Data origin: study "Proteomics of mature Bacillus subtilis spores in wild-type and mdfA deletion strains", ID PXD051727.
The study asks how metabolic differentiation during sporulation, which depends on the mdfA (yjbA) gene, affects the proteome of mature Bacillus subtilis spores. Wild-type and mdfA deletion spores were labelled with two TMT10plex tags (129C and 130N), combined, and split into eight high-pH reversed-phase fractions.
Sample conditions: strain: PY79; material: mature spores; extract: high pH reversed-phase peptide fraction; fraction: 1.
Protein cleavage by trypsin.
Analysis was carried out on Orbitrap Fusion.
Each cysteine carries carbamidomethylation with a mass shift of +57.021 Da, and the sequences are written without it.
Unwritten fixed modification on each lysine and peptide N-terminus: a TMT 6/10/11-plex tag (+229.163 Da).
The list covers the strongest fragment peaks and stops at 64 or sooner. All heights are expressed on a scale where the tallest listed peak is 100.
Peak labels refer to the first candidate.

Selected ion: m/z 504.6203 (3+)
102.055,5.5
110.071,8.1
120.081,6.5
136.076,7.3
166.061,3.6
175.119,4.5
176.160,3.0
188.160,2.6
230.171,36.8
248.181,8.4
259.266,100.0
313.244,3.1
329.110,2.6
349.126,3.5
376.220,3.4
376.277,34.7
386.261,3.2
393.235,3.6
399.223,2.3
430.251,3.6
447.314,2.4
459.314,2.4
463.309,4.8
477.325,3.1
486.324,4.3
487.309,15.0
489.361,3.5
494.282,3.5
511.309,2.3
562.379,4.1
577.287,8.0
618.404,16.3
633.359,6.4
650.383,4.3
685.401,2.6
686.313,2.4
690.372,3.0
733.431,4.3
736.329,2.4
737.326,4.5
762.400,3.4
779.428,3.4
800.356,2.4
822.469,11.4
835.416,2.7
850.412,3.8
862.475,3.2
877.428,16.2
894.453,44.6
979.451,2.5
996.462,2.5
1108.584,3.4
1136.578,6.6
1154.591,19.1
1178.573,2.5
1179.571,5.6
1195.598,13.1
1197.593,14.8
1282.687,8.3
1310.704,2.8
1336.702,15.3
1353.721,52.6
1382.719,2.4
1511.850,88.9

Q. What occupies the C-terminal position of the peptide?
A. K (lysine).

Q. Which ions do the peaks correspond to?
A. 376.277 = y1, 618.404 = y3, 733.431 = y4, 862.475 = y5, 393.235 = b1, 494.282 = b2, 650.383 = b3, 779.428 = b4, 894.453 = b5, 1136.578 = b7, 487.309 = y2-H2O, 633.359 = b3-NH3, 762.400 = b4-NH3, 877.428 = b5-NH3, 1108.584 = a7, 1511.850 = prec, 102.055 = imm. E, 136.076 = imm. Y, 230.171 = whole tag

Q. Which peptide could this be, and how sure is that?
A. YTREDIEK
Assignment confidence: very high, 99%

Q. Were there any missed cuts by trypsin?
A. Number missed: 1, directly after R3.

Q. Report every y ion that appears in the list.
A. y1, y3, y4 and y5.

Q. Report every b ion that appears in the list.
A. b1, b2, b3, b4, b5 and b7.

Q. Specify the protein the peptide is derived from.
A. Glutamine synthetase (glnA, P12425), residues 4 to 11.